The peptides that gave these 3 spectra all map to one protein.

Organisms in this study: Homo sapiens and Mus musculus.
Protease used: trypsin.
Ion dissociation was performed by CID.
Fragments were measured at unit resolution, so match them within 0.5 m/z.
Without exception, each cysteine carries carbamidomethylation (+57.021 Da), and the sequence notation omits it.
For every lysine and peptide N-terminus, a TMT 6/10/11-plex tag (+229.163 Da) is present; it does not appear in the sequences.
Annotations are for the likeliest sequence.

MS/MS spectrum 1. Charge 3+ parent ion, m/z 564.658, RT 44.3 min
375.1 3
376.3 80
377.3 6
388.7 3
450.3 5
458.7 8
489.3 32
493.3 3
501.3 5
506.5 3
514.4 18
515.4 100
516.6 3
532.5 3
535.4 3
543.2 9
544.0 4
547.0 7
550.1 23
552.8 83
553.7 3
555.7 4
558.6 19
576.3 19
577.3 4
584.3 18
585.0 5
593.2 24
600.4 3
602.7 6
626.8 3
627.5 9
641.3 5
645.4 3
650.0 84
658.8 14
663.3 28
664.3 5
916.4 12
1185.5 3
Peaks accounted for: {"y1": 376.3, "y1 M+1": 377.3, "y5++": 388.7, "b6++": 458.7, "y2": 489.3, "b7++": 515.4, "y8++": 547.0, "b8-H2O++ or b8-NH3++": 550.1, "y3": 576.3, "y3 M+1": 577.3, "b9-H2O++": 593.2, "b3": 600.4, "y4-H2O": 645.4, "b10-H2O++": 650.0, "y4": 663.3, "y4 M+1": 664.3, "b6": 916.4, "b9-H2O": 1185.5}
Sequence: ELQDSNLSSLK
Confidence: 0.99

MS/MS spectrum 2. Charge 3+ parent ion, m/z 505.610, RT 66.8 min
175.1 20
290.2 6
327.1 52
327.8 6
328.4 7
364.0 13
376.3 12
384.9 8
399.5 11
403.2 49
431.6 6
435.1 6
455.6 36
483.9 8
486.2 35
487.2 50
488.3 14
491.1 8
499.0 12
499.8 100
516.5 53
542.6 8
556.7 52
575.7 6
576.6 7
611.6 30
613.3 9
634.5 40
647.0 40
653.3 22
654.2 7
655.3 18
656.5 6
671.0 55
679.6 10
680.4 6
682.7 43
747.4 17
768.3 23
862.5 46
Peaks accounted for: {"y1": 175.1, "y2": 290.2, "y5++": 327.1, "y6++": 384.9, "y3": 403.2, "b5++": 431.6, "b2": 487.2, "b2 M+1": 488.3, "p-H2O+++": 499.8, "y4": 516.5, "b7++": 556.7, "b8++": 613.3, "b3": 634.5, "y5": 653.3, "y5 M+1": 654.2, "b9++": 671.0, "b4": 747.4, "y6": 768.3, "b5": 862.5}
Sequence: EQFLDHLLDR
Confidence: 0.99

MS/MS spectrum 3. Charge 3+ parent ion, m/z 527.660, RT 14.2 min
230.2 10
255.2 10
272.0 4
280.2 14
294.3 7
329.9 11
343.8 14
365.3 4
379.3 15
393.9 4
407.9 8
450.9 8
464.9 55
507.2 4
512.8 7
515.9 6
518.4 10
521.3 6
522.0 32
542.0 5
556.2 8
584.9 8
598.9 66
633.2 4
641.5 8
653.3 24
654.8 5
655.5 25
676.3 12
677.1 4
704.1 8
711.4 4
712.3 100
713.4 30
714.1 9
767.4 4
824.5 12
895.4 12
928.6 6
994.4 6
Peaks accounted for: {"y2-NH3": 255.2, "y2": 272.0, "b1++": 294.3, "b2++": 343.8, "b3++": 379.3, "b4++": 407.9, "b5++": 464.9, "p-H2O+++": 522.0, "b7++": 542.0, "y5": 556.2, "b8++": 598.9, "y6": 653.3, "b9++": 655.5, "b10++": 704.1, "y7": 767.4, "y8": 824.5, "y9": 895.4, "b5": 928.6, "y10": 994.4}
Sequence: KVAGNPGNIPR
Confidence: 0.99

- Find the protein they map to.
  Cytosolic phospholipase A2 gamma (Pla2g4c, Q64GA5, Mus musculus).

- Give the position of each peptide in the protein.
  ELQDSNLSSLK (150-160), EQFLDHLLDR (340-349), KVAGNPGNIPR (556-566).

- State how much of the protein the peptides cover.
  In residues: 32 of 597, or 5%.